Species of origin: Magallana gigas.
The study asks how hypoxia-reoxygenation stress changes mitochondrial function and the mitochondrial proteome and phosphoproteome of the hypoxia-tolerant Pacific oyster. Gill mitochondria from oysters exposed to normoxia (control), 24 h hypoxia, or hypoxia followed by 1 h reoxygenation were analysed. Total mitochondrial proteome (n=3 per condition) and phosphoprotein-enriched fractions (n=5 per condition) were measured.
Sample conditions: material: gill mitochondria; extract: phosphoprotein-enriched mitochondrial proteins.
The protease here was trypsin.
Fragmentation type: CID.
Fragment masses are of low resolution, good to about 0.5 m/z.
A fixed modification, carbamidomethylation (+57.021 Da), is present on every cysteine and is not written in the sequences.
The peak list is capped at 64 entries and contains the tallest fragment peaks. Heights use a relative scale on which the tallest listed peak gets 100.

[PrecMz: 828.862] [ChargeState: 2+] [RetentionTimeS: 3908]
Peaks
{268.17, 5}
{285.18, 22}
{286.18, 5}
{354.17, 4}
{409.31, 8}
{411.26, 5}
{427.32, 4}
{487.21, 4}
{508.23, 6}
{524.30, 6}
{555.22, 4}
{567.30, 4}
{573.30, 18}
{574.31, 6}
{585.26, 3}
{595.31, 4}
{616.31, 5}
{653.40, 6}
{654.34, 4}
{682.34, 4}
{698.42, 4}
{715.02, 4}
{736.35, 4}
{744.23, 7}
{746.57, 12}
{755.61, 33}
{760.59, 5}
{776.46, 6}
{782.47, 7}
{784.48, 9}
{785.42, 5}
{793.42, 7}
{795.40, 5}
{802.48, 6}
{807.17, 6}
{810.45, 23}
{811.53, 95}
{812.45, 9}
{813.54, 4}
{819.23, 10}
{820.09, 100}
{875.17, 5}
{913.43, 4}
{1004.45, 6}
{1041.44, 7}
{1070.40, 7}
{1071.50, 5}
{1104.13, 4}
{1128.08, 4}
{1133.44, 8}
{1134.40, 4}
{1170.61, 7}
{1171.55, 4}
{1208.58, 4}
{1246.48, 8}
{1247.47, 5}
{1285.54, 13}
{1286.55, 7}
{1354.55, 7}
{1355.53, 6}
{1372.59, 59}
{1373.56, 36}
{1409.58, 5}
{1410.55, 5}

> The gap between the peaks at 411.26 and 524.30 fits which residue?
Delta = 113.04; match: leucine or isoleucine (L/I) (residue mass 113.08).

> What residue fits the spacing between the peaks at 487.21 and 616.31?
They sit 129.10 apart, and that matches glutamate (E) (residue mass 129.04).

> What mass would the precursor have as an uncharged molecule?
From (m/z − 1.00728) × 2 we get 1655.709 Da.

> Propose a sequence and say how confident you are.
* FHSDEQMEELYTK	confident

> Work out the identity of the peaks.
820.09 prec-H2O(2+)
1372.59 y11
1373.56 y11+i
755.61 y12(2+)
285.18 b2
1285.54 y10
746.57 y12-H2O(2+)
1246.48 b10
1133.44 b9
1286.55 y10+i
744.23 b6
1170.61 y9
1354.55 y11-H2O
782.47 y6
1041.44 y8
653.40 y5
524.30 y4
1004.45 b8
1409.58 b11
411.26 y3
1410.55 b11+i
616.31 b5
1247.47 b10+i
354.17 b3-H2O
913.43 y7
1134.40 b9+i
487.21 b4
1171.55 y9+i